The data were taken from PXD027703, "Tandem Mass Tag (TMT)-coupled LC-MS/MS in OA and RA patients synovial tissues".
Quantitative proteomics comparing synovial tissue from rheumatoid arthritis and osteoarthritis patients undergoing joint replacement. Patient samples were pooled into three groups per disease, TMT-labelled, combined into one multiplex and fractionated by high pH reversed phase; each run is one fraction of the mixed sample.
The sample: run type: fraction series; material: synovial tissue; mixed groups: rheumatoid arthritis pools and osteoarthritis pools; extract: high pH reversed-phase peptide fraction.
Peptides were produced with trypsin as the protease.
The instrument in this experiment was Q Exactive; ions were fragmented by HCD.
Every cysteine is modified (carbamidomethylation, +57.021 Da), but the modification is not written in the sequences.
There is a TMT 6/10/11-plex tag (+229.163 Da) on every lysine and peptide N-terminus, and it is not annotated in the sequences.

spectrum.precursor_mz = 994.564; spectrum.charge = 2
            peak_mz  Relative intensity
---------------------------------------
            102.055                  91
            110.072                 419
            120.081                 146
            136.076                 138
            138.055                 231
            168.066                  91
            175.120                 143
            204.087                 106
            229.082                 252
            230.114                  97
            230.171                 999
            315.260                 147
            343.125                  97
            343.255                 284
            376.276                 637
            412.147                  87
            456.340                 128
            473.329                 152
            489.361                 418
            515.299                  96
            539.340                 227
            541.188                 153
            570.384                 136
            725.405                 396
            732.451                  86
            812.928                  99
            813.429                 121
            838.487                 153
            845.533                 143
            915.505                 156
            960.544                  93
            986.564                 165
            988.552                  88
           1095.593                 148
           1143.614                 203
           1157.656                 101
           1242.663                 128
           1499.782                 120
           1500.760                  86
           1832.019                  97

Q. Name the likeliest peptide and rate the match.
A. {"ILNSEELDIQDLK": 0.90}

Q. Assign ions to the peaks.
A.
m/z 102.055: immonium E
m/z 230.171: intact tag
m/z 315.260: a_1
m/z 343.255: b_1
m/z 376.276: y_1
m/z 456.340: b_2
m/z 489.361: y_2
m/z 570.384: b_3
m/z 732.451: y_4
m/z 845.533: y_5
m/z 915.505: b_6
m/z 1143.614: b_8
m/z 1499.782: b_11

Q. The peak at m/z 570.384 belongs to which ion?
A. The peak at m/z 570.384 belongs to b_3, i.e. the first 3 residues (ILN), charge 1+.

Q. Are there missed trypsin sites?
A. None present.